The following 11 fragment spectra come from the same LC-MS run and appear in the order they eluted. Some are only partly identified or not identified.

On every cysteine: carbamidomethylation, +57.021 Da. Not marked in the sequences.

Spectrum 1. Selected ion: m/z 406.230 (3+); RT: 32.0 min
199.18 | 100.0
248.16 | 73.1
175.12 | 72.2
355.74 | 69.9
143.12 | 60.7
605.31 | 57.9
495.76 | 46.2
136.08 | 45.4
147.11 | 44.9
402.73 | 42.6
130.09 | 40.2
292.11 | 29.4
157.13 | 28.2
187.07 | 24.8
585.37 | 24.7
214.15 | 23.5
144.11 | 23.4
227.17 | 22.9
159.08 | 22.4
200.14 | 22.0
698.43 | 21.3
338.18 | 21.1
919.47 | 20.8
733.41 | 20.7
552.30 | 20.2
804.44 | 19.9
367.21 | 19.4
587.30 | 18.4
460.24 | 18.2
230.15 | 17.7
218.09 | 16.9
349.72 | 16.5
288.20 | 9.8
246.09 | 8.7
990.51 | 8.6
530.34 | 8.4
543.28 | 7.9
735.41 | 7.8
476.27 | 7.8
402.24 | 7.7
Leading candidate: LIADELHHLR 90%
Peak annotations: a2 (199.18); y1 (175.12); y8^2 (495.76); y6^2 (402.73); b2 (227.17); y7 (919.47); y9^2 (552.30); y6 (804.44); y7^2 (460.24); y2 (288.20); y8 (990.51)

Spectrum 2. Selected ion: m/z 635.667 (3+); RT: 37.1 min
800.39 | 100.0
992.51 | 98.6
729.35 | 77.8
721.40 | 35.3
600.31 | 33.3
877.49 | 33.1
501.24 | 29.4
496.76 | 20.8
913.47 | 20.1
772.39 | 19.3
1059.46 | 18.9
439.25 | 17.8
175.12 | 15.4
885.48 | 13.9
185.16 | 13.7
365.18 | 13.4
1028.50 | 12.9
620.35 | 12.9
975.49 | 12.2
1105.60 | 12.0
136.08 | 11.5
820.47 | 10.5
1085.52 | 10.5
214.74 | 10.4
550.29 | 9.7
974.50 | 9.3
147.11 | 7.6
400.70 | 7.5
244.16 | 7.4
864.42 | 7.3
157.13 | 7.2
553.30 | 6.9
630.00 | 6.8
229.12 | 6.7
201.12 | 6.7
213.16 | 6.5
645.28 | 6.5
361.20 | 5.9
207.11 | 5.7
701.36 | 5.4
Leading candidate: KIDGDAEAVEAAQGKQFK 35%
Peak annotations: b8 (800.39); b7 (729.35); b6 (600.31); y8 (877.49); a8 (772.39); y8^2 (439.25); b7^2 (365.18); b10 (1028.50); y10 (1105.60); y1 (147.11); b8^2 (400.70); y10^2 (553.30); prec-17^3 (630.00)

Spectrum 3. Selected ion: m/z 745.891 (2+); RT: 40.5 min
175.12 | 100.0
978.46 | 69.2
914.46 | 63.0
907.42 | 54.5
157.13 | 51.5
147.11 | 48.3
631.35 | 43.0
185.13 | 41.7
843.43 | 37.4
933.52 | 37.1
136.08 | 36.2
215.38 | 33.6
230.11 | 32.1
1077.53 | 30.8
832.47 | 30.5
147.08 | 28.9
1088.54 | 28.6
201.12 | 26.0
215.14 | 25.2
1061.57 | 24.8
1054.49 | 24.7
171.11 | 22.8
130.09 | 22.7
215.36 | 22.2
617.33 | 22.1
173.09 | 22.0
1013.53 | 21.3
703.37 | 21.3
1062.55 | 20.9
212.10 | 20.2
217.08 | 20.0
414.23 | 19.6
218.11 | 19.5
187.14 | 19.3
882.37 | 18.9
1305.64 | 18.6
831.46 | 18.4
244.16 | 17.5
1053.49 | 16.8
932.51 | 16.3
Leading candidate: LATQVAGM(ox)GAGELTR 80%
Peak annotations: y1 (175.12); y10 (978.46); y10-64 (914.46); y9 (907.42); a2 (157.13); b2 (185.13); y9-64 (843.43); y11 (1077.53); y11-64 (1013.53); y7 (703.37); b4 (414.23)

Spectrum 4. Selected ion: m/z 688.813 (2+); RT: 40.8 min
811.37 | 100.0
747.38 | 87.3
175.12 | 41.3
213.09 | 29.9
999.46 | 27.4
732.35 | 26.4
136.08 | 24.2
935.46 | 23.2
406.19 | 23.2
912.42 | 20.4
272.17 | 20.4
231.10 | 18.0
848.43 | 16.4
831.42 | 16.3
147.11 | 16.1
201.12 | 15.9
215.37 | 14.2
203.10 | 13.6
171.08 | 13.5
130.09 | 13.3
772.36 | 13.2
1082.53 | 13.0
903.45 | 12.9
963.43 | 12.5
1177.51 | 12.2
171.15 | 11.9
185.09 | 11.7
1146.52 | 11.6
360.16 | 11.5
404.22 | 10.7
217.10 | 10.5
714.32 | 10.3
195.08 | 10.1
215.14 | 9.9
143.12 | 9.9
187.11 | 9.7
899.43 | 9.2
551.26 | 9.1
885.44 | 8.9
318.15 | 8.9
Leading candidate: ETFSTPYM(ox)AASR 99%
Peak annotations: y7 (811.37); y7-64 (747.38); y1 (175.12); b2-18 (213.09); y9 (999.46); immonium Y (136.08); y9-64 (935.46); y7^2 (406.19); y8 (912.42); b2 (231.10); y8-64 (848.43); a2 (203.10); y10-64 (1082.53); y10 (1146.52); b3-18 (360.16); y4 (404.22); y6 (714.32); y5 (551.26)

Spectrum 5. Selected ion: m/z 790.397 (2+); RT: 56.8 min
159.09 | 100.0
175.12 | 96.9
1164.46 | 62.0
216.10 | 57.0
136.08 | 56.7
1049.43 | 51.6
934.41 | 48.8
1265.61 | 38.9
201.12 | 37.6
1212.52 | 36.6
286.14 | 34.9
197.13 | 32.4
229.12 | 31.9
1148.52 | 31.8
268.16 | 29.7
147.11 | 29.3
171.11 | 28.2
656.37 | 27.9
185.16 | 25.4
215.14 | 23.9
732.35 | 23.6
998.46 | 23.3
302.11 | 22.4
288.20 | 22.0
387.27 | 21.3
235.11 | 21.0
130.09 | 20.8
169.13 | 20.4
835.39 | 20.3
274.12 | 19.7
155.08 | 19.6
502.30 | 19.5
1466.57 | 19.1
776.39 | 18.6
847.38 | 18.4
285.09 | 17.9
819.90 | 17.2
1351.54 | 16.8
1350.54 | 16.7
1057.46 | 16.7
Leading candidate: TNVPGIYAIGDCTAK 75%
Peak annotations: b2 (216.10); immonium Y (136.08); y12 (1265.61); y2-17 (201.12); IGD internal (286.14); PGI internal (268.16); y1 (147.11); y9 (998.46); y1-17 (130.09); y8 (835.39)

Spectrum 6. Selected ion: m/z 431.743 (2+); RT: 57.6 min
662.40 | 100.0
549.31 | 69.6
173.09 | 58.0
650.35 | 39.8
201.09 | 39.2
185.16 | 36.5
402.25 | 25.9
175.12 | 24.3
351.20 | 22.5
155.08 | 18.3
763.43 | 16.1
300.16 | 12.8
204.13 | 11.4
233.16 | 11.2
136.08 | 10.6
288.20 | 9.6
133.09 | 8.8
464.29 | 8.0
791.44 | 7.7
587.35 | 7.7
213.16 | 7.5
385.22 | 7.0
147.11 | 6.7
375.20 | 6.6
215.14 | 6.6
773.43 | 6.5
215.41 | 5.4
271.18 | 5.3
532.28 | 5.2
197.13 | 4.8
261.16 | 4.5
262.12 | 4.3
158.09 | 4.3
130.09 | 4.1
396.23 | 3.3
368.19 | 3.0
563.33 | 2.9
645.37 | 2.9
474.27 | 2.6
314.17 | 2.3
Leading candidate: AELFNLR 98%
Peak annotations: y5 (662.40); y4 (549.31); a2 (173.09); b2 (201.09); y3 (402.25); y1 (175.12); LF-28 internal (233.16); y2 (288.20); y6 (791.44); y3-17 (385.22); LFN internal (375.20); y6-18 (773.43); y2-17 (271.18); y4-17 (532.28); LF internal (261.16); FN internal (262.12); y1-17 (158.09); y5-17 (645.37); b3 (314.17)

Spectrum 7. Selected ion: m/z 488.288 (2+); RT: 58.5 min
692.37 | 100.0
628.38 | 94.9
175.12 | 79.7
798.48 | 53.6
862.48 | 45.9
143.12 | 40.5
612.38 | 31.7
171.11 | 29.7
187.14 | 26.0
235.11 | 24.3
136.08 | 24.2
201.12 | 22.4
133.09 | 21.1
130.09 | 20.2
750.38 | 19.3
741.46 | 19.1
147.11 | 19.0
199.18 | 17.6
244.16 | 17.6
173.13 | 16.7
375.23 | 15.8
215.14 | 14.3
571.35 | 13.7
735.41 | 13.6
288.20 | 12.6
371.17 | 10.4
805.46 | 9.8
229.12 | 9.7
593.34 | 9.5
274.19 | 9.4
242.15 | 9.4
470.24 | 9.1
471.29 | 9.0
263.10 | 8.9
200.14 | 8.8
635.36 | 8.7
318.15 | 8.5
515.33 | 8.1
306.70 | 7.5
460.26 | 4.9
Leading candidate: LGIGM(ox)ITVR 98%
Peak annotations: y6 (692.37); y6-64 (628.38); y1 (175.12); y8-64 (798.48); y8 (862.48); a2 (143.12); b2 (171.11); y7-64 (741.46); y3 (375.23); y5-64 (571.35); y7 (805.46); y2 (274.19); b5-18 (470.24); y4-17 (471.29); y5 (635.36); IGM(ox) internal (318.15)

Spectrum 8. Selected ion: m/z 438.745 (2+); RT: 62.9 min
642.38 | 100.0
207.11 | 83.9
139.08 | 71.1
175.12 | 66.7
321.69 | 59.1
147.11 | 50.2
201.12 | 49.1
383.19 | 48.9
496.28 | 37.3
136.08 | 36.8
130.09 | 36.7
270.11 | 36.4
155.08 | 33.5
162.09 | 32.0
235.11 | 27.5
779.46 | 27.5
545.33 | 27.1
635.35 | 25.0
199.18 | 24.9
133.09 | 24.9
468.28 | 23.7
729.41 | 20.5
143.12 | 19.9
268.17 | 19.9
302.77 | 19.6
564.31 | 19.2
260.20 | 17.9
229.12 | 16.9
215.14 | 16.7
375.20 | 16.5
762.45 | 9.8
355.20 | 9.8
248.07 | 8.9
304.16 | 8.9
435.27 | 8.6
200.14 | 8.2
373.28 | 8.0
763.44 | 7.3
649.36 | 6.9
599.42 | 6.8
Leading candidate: FSPGDLLK 95%
Peak annotations: y6 (642.38); a2 (207.11); y6^2 (321.69); y1 (147.11); PGDL internal (383.19); PGDLL internal (496.28); y1-17 (130.09); PGD internal (270.11); b2 (235.11); y5 (545.33); y7 (729.41); y2 (260.20); a3 (304.16); y3 (373.28)

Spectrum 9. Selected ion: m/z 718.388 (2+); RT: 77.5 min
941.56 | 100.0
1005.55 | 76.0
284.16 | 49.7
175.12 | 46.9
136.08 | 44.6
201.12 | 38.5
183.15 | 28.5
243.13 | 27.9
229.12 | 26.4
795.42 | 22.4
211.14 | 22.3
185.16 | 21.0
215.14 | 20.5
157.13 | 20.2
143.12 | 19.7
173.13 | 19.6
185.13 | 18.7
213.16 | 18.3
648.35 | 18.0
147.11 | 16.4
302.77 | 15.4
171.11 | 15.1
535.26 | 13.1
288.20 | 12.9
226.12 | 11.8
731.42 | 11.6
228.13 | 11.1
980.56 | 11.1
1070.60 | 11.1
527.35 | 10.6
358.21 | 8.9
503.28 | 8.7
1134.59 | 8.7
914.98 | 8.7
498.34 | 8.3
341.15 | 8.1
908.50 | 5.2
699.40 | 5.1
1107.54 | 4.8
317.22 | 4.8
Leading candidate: STLEPLFLVM(ox)NR 95%
Peak annotations: y8-64 (941.56); y8 (1005.55); b3-18 (284.16); y1 (175.12); y6 (795.42); y5 (648.35); y4 (535.26); y6-64 (731.42); y9-64 (1070.60); PLF internal (358.21); y8^2 (503.28); y9 (1134.59); y7 (908.50)

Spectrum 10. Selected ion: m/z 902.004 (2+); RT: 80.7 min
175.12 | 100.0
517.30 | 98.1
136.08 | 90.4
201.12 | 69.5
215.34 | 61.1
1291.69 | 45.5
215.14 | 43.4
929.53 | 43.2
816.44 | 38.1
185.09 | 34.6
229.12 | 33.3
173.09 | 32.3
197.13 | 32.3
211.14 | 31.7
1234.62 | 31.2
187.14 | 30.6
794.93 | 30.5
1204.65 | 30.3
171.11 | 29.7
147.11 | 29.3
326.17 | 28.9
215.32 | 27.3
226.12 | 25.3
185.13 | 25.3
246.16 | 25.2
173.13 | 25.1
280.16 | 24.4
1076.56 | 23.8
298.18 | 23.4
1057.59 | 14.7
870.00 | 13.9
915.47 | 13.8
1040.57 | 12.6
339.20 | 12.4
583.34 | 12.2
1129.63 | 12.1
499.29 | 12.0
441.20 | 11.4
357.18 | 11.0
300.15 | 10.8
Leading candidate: LTPSLSFQLDALPTTAK 99%
Peak annotations: y5 (517.30); y2-17 (201.12); y12 (1291.69); b2 (215.14); y9 (929.53); y8 (816.44); PS internal (185.09); LD internal (229.12); TA internal (173.09); b2-18 (197.13); LP internal (211.14); a2 (187.14); y15^2 (794.93); y11 (1204.65); y1 (147.11); AL internal (185.13); PSL-18 internal (280.16); PSL internal (298.18); y10 (1057.59); y10-17 (1040.57); y5-18 (499.29); QLD internal (357.18); LDA internal (300.15)

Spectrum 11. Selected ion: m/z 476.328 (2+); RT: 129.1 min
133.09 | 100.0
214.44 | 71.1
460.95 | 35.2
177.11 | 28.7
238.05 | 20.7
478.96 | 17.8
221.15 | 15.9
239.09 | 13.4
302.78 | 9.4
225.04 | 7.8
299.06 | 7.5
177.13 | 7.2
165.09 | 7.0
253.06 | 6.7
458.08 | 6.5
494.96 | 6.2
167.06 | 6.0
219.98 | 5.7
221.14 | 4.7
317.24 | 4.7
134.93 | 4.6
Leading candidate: unidentified

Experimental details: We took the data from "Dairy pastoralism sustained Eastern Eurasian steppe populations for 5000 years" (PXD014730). The peptides result from digestion with trypsin. Data were collected on Q Exactive.